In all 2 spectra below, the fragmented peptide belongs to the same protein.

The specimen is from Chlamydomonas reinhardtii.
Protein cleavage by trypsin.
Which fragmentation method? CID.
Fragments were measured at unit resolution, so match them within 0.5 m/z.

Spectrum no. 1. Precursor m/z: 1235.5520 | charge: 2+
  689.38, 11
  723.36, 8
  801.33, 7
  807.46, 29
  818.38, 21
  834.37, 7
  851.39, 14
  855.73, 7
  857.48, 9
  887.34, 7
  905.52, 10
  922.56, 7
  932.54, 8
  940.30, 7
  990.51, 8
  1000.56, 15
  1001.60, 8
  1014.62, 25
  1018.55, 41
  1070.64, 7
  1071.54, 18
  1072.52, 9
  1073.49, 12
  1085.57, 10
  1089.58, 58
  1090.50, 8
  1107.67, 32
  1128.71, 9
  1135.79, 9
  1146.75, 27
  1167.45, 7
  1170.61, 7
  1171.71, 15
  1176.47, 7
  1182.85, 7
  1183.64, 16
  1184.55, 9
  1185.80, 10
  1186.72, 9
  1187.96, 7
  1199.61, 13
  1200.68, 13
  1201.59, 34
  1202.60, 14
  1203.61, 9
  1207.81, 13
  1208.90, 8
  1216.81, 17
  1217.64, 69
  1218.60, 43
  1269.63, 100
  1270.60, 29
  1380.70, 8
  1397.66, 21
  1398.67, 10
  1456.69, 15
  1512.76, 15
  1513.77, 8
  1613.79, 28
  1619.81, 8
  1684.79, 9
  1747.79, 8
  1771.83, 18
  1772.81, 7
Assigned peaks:
723.36 y7
851.39 y8 +Q
1014.62 y9 +Y
1085.57 y10 +A
1269.63 y12 +PS
1397.66 y13 +Q
1512.76 y14 +D
1613.79 y15 +T
807.46 y15^2
1684.79 y16 +A
1771.83 y17 +S
1135.79 y21^2
857.48 b8
1073.49 b10 +TD
1201.59 b11 +Q
1456.69 b14 +PSA
1619.81 b15 +Y
1747.79 b16 +Q
834.37 y8-NH3
1380.70 y13-NH3
1183.64 b11-H2O
1202.60 b11 iso1
1270.60 y12 iso1
1398.67 y13 iso1
1513.77 y14 iso1
1772.81 y17 iso1
Call: AELQQESATDQPSAYQGTADGFR [high]

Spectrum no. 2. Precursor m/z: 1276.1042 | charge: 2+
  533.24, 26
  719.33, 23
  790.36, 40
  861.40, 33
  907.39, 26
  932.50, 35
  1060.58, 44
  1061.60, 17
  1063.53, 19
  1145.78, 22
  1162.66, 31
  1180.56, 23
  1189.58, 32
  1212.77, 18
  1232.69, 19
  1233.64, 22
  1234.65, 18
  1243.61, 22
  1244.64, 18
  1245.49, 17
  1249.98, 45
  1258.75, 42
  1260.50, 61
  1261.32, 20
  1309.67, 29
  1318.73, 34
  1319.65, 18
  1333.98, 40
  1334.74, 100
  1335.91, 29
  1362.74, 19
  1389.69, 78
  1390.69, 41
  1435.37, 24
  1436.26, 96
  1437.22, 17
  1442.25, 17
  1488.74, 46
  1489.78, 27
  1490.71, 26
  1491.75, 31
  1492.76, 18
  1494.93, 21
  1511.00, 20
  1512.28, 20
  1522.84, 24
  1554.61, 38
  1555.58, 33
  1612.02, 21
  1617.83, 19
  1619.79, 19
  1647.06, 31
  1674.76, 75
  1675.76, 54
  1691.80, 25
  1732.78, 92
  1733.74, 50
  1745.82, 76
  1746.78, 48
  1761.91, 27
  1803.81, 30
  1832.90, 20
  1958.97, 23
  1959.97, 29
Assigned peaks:
533.24 y5
719.33 y7 +AD
790.36 y8 +A
861.40 y9 +A
932.50 y10 +A
1060.58 y12 +GA
1189.58 y13 +E
1318.73 y14 +E
1389.69 y15 +A
1488.74 y16 +V
1617.83 y17 +E
1674.76 y18 +G
1745.82 y19 +A
1958.97 y22 +GGV
1063.53 b11
1162.66 b12 +V
1233.64 b13 +A
1362.74 b14 +E
1491.75 b15 +E
1619.79 b17 +GA
1761.91 b19 +AA
1832.90 b20 +A
1061.60 y12 iso1
1234.65 b13 iso1
1319.65 y14 iso1
1390.69 y15 iso1
1489.78 y16 iso1
1492.76 b15 iso1
1675.76 y18 iso1
1746.78 y19 iso1
1959.97 y22 iso1
Call: FQAVFGGVAGEVAEEGAAAAADGAEEK [very high]

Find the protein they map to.
Uncharacterized protein (CHLRE_03g178400v5, A0A2K3DXJ8).

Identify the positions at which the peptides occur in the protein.
AELQQESATDQPSAYQGTADGFR (123-145), FQAVFGGVAGEVAEEGAAAAADGAEEK (178-204).

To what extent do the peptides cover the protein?
The sequence coverage is 50 of 519 residues, equal to 10%.